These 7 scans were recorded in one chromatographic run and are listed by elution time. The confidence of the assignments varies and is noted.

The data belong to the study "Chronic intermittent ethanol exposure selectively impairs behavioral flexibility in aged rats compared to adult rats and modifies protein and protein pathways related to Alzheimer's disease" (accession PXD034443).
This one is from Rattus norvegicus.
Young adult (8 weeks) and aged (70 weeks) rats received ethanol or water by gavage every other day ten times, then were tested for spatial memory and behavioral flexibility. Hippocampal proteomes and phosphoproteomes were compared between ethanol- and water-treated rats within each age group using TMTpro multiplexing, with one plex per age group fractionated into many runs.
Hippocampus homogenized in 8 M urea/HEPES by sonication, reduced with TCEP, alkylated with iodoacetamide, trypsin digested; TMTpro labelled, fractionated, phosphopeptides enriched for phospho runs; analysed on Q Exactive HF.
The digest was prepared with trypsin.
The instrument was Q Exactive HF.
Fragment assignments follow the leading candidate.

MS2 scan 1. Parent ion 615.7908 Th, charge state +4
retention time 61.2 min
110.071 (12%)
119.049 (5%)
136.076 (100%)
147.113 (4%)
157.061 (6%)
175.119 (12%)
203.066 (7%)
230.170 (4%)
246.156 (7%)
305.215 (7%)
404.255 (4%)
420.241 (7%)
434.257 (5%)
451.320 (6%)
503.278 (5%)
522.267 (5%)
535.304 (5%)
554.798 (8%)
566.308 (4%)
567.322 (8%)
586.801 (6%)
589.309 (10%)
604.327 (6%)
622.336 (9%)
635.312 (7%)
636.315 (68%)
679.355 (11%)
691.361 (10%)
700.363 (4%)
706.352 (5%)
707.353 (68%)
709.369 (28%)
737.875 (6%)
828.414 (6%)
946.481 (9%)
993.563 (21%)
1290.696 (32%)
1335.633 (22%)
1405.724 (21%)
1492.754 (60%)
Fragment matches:
  136.076 imm. Y
  636.315 b3
  707.353 b4
  1492.754 y11-H3PO4
  1290.696 y9-H3PO4
  1405.724 y10-H3PO4
  993.563 y6
  175.119 y1
  679.355 a4
  589.309 y8-H3PO4++
  554.798 y7++
  420.241 b1
  246.156 y2
  203.066 SD internal
  305.215 cleaved tag
  828.414 y12-H3PO4++
  503.278 b2-H2O
  404.255 y4++
Best match: [TMTpro]-DTDAYSDLS[Phospho]DGEK[TMTpro]EAR (high)
Observed mass: 2459.134 Da
Stretches of unproven order: T2-D3, Y5-S9, G11-E12, K13-E14

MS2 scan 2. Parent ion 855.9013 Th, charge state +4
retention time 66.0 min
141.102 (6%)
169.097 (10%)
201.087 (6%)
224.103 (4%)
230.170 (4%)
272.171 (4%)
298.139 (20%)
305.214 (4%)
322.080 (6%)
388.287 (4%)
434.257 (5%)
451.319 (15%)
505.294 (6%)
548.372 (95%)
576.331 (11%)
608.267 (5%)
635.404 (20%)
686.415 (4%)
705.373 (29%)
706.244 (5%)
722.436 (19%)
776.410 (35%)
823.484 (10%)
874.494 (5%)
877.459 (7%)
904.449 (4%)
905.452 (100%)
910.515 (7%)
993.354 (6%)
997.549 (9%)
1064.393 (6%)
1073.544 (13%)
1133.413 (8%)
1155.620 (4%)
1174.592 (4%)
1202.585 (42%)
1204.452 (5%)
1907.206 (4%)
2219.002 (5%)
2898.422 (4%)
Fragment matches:
  905.452 b6
  548.372 y2
  1202.585 b9
  776.410 b5
  705.373 b4
  298.139 AEP internal
  635.404 y3
  722.436 y4
  451.319 y1
  1073.544 b8
  576.331 b3
  823.484 y5
  169.097 PA internal
  997.549 y7
  910.515 y6
  877.459 a6
  505.294 b2
  201.087 AE internal
  141.102 PA-CO internal
  322.080 PGS[Phospho] internal
  434.257 b1
  2219.002 y20
  305.214 cleaved tag
  1174.592 a9
  1155.620 y9
Best match: [TMTpro]-EAAEAEPAEPGS[Phospho]PSAETEGASASSTSSPK[TMTpro] (medium); [TMTpro]-EAAEAEPAEPGSPS[Phospho]AETEGASASSTSSPK[TMTpro] (very low); [TMTpro]-EAAEAEPAEPGSPSAET[Phospho]EGASASSTSSPK[TMTpro] (very low)
These differ only in where the modification sits.
Observed mass: 3419.576 Da

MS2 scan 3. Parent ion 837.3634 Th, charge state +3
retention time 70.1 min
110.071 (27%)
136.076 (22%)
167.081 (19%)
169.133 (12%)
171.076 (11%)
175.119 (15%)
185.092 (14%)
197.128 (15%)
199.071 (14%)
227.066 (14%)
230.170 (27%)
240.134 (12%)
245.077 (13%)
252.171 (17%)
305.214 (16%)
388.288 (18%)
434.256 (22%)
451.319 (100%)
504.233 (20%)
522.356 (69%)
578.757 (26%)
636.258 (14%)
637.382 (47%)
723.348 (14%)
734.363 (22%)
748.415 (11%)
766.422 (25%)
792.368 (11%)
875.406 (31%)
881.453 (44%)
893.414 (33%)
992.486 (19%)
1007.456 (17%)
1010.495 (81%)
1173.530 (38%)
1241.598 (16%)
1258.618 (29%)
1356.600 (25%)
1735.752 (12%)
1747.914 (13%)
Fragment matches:
  451.319 y1
  1010.495 y6
  522.356 y2
  637.382 y3
  881.453 y5
  893.414 b6-H3PO4
  766.422 y4
  434.256 b1
  992.486 y6-H2O
  1007.456 b7-H3PO4
  305.214 cleaved tag
  227.066 ED-H2O internal
  723.348 b4
  245.077 ED internal
  792.368 b5-H3PO4
  748.415 y4-H2O
Best match: [TMTpro]-ESSDS[Phospho]TNTT[Phospho]IEDEDAK[TMTpro] (low); [TMTpro]-ESSDS[Phospho]TNT[Phospho]TIEDEDAK[TMTpro] (very low); [TMTpro]-ESSDST[Phospho]NTT[Phospho]IEDEDAK[TMTpro] (very low); [TMTpro]-ESSDST[Phospho]NT[Phospho]TIEDEDAK[TMTpro] (very low)
These differ only in where the modification sits.
Observed mass: 2509.068 Da

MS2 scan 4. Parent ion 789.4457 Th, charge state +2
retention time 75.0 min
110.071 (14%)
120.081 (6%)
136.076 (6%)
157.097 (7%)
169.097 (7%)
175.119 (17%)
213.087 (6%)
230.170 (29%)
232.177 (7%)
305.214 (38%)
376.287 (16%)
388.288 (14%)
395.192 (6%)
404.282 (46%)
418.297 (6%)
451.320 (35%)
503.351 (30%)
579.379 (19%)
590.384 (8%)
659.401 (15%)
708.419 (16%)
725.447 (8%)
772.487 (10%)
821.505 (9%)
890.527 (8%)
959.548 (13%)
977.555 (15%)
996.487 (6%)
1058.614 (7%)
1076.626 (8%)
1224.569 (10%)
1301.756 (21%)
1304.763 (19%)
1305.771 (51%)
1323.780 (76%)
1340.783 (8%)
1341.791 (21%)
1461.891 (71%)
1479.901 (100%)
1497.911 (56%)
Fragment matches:
  404.282 b1
  305.214 cleaved tag
  451.320 y1
  503.351 b2
  579.379 y2
  708.419 y3
  376.287 a1
  977.555 y6-H3PO4
  659.401 b4-H3PO4
  772.487 b5-H3PO4
  821.505 y4
  590.384 b3
  1076.626 y7-H3PO4
  890.527 y5-H3PO4
Best match: [TMTpro]-VVSS[Phospho]IEQK[TMTpro] (high)
Observed mass: 1576.877 Da
Stretches of unproven order: none

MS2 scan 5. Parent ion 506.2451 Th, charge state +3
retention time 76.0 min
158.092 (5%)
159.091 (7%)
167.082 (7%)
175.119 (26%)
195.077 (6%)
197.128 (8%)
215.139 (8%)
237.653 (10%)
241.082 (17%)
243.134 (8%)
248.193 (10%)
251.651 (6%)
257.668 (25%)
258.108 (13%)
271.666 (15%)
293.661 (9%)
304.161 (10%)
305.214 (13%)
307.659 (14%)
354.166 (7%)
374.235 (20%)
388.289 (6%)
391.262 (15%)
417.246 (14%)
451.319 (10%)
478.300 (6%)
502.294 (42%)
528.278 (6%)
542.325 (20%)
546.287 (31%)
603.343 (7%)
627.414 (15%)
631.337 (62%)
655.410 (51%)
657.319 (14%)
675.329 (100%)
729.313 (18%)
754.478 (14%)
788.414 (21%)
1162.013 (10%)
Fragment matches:
  675.329 y5
  631.337 b3-H3PO4
  502.294 b2-H3PO4
  546.287 y4
  175.119 y1
  788.414 y6
  729.313 b3
  657.319 y5-H2O
  417.246 y3
  305.214 cleaved tag
  258.108 QE internal
  304.161 y2
  215.139 EI-CO internal
  243.134 EI internal
  528.278 y4-H2O
  158.092 y1-NH3
Best match: [TMTpro]-S[Phospho]QEIEELER (high)
Observed mass: 1515.713 Da
Stretches of unproven order: S1-E3

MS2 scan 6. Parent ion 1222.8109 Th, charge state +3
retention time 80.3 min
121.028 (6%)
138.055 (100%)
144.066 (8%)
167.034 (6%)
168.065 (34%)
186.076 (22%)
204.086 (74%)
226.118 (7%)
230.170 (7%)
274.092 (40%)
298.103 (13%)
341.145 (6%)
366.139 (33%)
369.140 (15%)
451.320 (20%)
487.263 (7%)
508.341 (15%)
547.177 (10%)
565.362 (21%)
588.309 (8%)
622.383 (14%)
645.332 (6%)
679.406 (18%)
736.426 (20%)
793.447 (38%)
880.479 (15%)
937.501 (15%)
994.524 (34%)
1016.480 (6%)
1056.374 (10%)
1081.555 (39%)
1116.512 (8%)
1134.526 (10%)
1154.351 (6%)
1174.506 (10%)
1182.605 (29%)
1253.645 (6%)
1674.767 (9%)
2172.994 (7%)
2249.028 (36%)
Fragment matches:
  1081.555 y11
  793.447 y7
  994.524 y10
  1182.605 y12
  565.362 y3
  451.320 y1
  736.426 y6
  679.406 y5
  880.479 y8
  508.341 y2
  937.501 y9
  369.140 b4-H3PO4
  622.383 y4
  298.103 b3-H3PO4
  1674.767 y17
  226.118 GPA internal
  2172.994 y22
  1253.645 y13
  1154.351 b11-H3PO4
Best match: [Acetyl]-ADS[Phospho]ASES[Phospho]DTDAAGGGPAAMQSSC[Carbamidomethyl]SATSGGSGGGGGGK[TMTpro] (very low); [Acetyl]-ADS[Phospho]AS[Phospho]ESDTDAAGGGPAAMQSSC[Carbamidomethyl]SATSGGSGGGGGGK[TMTpro] (very low); [Acetyl]-ADS[Phospho]ASESDT[Phospho]DAAGGGPAAMQSSC[Carbamidomethyl]SATSGGSGGGGGGK[TMTpro] (very low); [Acetyl]-ADSASES[Phospho]DT[Phospho]DAAGGGPAAMQSSC[Carbamidomethyl]SATSGGSGGGGGGK[TMTpro] (very low)
These differ only in where the modification sits.
Observed mass: 3665.411 Da

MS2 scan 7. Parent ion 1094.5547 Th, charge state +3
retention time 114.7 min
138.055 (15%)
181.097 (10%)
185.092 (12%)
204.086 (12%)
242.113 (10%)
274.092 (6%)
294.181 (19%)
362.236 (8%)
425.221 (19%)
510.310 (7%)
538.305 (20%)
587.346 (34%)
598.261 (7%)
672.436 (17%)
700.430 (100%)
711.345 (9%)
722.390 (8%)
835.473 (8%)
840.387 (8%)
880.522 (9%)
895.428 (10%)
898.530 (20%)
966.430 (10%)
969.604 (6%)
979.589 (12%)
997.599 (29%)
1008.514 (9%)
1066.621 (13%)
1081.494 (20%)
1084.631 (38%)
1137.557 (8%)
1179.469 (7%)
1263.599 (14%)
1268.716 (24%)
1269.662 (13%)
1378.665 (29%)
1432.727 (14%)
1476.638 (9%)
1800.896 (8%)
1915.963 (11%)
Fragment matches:
  700.430 b4
  1084.631 b8
  587.346 b3
  997.599 b7
  1378.665 y13-H3PO4
  1268.716 b10
  1081.494 y10-H3PO4
  538.305 PPVMI internal
  898.530 b6
  425.221 PPVM internal
  294.181 PPV internal
  672.436 a4
  1066.621 b8-H2O
  979.589 b7-H2O
  185.092 y2-H3PO4
  1915.963 y18-H3PO4
  242.113 y3-H3PO4
  1476.638 y13
  711.345 PHAEYI internal
  880.522 b6-H2O
  362.236 b1
  1179.469 y10
  598.261 PHAEY internal
  969.604 a7
Best match: [TMTpro]-GPQLPTVSPSPPVMIPTVPHAEYIEGS[Phospho]P (fairly high)
Observed mass: 3280.642 Da
Stretches of unproven order: P2-Q3, P5-T6, P9-S10, P11-I15, P16-V18, P19-P28